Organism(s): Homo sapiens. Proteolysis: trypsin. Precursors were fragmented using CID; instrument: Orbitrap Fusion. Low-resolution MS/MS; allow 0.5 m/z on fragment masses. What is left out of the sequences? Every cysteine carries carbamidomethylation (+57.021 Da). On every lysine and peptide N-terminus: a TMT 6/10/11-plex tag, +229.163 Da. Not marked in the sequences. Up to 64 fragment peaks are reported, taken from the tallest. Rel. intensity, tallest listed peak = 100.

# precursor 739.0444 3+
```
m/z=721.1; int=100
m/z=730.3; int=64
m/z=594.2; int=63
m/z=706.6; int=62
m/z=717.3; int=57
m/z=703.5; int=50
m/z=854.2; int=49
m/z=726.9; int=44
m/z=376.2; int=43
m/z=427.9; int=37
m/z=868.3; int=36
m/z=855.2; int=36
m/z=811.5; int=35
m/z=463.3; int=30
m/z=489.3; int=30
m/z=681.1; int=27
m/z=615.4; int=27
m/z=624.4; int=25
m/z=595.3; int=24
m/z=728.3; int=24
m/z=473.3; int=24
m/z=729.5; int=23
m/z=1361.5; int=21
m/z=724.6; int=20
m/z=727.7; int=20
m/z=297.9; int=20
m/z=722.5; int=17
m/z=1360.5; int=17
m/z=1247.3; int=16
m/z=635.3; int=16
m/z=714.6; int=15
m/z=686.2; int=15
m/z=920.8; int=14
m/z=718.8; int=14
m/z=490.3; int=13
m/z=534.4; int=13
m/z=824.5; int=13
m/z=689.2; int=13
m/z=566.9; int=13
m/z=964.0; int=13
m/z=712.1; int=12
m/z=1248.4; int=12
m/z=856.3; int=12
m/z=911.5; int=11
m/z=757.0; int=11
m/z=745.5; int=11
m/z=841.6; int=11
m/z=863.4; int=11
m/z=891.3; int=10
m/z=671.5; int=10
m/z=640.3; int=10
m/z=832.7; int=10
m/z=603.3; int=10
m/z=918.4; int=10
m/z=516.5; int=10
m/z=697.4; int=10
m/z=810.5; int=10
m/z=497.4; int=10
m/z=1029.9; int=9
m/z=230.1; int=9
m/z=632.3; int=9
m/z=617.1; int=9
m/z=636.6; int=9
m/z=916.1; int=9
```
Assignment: ILDESEDTDLPYPPPQR via the M+1 peak
How sure: high, 85%
Modifications: only the fixed ones
Formula: C95[13C]4H153N22[15N]O34
Matched intensity: 23%
Bonds covered: 6 of 16
Measured neutral mass: 2214.111 Da (M+1 peak)
Order not fixed by the main ion series: I1-S5, E6-T8, P11-Y12, P14-R17
Identified fragments: 297.9 y5(2+); 427.9 y7(2+); 497.4 y4; 566.9 b8(2+); 594.2 y5; 595.3 y5 M+1; 615.4 b9-18(2+); 624.4 b9(2+); 681.1 b10(2+); 714.6 y12(2+); 854.2 y7; 1360.5 b10